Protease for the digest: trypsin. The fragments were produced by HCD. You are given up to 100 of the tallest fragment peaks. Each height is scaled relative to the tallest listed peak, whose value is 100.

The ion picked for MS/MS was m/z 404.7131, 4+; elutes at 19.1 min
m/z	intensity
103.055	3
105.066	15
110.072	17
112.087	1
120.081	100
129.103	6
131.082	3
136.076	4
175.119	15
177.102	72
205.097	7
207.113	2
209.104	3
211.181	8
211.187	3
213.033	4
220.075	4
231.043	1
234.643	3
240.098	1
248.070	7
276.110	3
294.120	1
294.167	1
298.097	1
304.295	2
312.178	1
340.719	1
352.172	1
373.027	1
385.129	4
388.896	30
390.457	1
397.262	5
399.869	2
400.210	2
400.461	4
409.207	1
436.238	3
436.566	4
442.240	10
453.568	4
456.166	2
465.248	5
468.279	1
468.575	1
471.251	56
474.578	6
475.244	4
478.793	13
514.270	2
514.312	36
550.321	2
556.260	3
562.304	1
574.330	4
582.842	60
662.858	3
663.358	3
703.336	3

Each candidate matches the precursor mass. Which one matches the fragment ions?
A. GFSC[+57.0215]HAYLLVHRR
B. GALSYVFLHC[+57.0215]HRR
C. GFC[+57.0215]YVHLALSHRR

A
How many b and y ions match? 13 for A, 3 for B and 5 for C.

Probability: 0.98
Annotated peaks: 110.072 is H immonium | 112.087 is R-NH3 immonium | 120.081 is F immonium | 136.076 is Y immonium | 175.119 is y1 | 177.102 is a2 | 205.097 is b2 | 209.104 is int HA | 220.075 is int SC[+57.0215]-CO | 234.643 is y3++ | 248.070 is int SC[+57.0215] | 294.167 is int HR | 298.097 is int C[+57.0215]H | 340.719 is y5++ | 385.129 is int SC[+57.0215]H | 388.896 is y9+++ | 390.457 is y12++++ | 397.262 is y6++ | 400.210 is parent-H2O++++ | 400.461 is parent-NH3++++ | 442.240 is y10+++ | 456.166 is int SC[+57.0215]HA | 468.279 is y3 | 471.251 is y11+++ | 478.793 is y7++ | 514.312 is y8++ | 550.321 is y4-NH3 | 574.330 is y9-NH3++ | 582.842 is y9++ | 662.858 is y10++ | 663.358 is y10++ M+1